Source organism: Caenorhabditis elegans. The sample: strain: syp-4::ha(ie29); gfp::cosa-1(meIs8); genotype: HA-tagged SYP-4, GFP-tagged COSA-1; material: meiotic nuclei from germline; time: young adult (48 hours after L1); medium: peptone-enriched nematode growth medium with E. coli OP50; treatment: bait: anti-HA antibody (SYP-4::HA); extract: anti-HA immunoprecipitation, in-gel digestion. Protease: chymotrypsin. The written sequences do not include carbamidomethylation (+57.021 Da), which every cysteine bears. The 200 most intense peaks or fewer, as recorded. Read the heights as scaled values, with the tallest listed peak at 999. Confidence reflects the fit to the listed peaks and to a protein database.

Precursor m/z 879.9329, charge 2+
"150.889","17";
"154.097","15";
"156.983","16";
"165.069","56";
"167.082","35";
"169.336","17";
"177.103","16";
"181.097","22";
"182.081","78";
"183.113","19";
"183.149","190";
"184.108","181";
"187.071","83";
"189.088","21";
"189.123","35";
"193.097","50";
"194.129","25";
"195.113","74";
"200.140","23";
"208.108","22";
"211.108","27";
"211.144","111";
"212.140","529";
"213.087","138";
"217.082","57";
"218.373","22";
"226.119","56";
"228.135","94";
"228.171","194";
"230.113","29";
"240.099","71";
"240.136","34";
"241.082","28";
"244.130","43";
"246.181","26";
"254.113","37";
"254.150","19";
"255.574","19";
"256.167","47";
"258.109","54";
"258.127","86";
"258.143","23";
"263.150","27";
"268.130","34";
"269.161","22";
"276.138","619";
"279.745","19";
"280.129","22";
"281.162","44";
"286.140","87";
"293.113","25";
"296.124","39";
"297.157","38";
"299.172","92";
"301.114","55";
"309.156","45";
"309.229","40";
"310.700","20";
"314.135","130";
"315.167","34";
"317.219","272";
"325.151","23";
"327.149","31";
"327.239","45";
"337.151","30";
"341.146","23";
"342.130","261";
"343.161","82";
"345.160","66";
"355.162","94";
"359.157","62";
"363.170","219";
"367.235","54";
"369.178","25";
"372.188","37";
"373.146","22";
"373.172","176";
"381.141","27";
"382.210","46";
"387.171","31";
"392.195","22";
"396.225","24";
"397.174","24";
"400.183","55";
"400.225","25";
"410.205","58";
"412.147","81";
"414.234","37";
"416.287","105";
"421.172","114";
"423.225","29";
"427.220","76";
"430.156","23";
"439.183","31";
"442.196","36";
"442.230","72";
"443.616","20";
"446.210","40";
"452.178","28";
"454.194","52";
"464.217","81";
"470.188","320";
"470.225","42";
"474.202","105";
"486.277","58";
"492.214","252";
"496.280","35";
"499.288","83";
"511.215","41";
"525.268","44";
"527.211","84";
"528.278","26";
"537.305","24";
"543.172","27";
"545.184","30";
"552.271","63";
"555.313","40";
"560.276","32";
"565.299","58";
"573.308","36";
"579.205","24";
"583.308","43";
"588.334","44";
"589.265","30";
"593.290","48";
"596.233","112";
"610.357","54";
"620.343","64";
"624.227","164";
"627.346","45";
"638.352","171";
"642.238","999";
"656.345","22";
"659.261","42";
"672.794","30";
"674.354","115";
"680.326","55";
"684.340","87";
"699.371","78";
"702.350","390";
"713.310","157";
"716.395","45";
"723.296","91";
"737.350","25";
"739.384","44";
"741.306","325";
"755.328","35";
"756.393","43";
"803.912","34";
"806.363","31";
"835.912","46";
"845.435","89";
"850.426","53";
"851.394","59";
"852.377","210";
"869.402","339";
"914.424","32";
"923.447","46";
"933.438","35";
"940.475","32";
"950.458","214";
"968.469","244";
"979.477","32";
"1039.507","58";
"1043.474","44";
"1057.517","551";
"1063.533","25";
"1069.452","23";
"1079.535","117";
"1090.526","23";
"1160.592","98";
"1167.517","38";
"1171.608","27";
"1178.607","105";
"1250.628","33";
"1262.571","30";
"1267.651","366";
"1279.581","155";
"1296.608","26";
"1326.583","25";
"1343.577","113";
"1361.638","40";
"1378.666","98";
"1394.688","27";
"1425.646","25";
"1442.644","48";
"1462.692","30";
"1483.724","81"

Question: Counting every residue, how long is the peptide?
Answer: Its length is 16 residues.

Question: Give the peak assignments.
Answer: y2 at 189.12, y3 at 317.22, y4 at 416.29, y6 at 588.33, y7 at 716.40, y8 at 845.44, y8++ at 423.23, y10 at 1057.52, y12 at 1267.65, y14 at 1483.72, b2 at 276.14, b3 at 363.17, b4 at 492.21, b5 at 589.27, b6 at 702.35, b8 at 914.42, b9 at 1043.47, b12 at 1343.58, b13 at 1442.64, y7-NH3 at 699.37, y10-H2O at 1039.51, y12-NH3 at 1250.63, b2-CH4SO at 212.14, b2-H2O at 258.13, b3-CH4SO at 299.17, b3-H2O at 345.16, b4-H2O at 474.20, b5-CH4SO at 525.27, b6-CH4SO at 638.35, b6-H2O at 684.34, b8-CH4SO at 850.43, b9-CH4SO at 979.48, b12-CH4SO at 1279.58, b13-NH3++ at 713.31, a4 at 464.22, a6 at 674.35, SEP-H2O internal at 296.12, QGD internal at 301.11, SEP internal at 314.14, VKV internal at 327.24, PDE internal at 342.13, QGDV internal at 400.18, SEPI internal at 427.22, DEQG internal at 430.16, KSEP internal at 442.23, PDEQ internal at 470.19, PDEQG internal at 527.21, PIPDE internal at 552.27, PDEQGD internal at 642.24, PIPDEQ internal at 680.33

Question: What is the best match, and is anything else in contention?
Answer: M[Oxidation]KSEPIPDEQGDVKVA
Confidence: secure